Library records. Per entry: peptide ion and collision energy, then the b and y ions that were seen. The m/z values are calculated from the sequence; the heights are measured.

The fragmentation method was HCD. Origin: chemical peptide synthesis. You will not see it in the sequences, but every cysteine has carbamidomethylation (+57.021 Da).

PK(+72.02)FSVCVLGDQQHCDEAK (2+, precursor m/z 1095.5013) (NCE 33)
(147.113 6) <y1>
(218.150 6) <y2>
(298.176 100) <b2>
(347.193 6) <y3>
(445.245 54) <b3>
(462.219 5) <y4>
(532.277 21) <b4>
(631.345 9) <b5>
(1187.475 8) <y10>

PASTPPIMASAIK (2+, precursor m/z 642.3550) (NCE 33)
(147.113 12) <y1>
(169.097 100) <b2>
(260.197 11) <y2>
(357.177 4) <b4>
(454.230 1) <b5>
(551.282 1) <b6>
(1024.513 3) <b11>
(1115.613 30) <y11>
(1137.597 1) <b12>
(1186.650 22) <y12>

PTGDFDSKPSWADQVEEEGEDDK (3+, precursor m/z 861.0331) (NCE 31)
(147.113 100) <y1>
(189.087 1) <y3^2+>
(199.108 44) <b2>
(256.129 8) <b3>
(262.140 28) <y2>
(371.156 39) <b4>
(377.167 22) <y3>
(506.209 1) <y4>
(518.225 3) <b5>
(563.231 24) <y5>
(609.775 5) <b11^2+>
(633.251 24) <b6>
(645.293 1) <b12^2+>
(682.278 2) <y12^2+>
(692.273 23) <y6>
(702.807 12) <b13^2+>
(720.284 5) <b7>
(766.836 7) <b14^2+>
(821.316 17) <y7>
(848.378 18) <b8>
(867.360 6) <y15^2+>
(880.892 5) <b16^2+>
(931.408 2) <y16^2+>
(950.359 41) <y8>
(974.924 18) <y17^2+>
(1032.438 4) <y18^2+>
(1049.427 42) <y9>
(1105.972 8) <y19^2+>
(1160.480 11) <b21^2+>
(1163.485 10) <y20^2+>
(1177.485 6) <y10>
(1191.996 16) <y21^2+>
(1217.993 2) <b22^2+>
(1218.543 1) <b11>
(1242.520 19) <y22^2+>
(1289.580 4) <b12>
(1292.512 17) <y11>
(1363.550 17) <y12>
(1404.607 4) <b13>
(1549.629 2) <y13>
(1636.661 3) <y14>
(1733.714 7) <y15>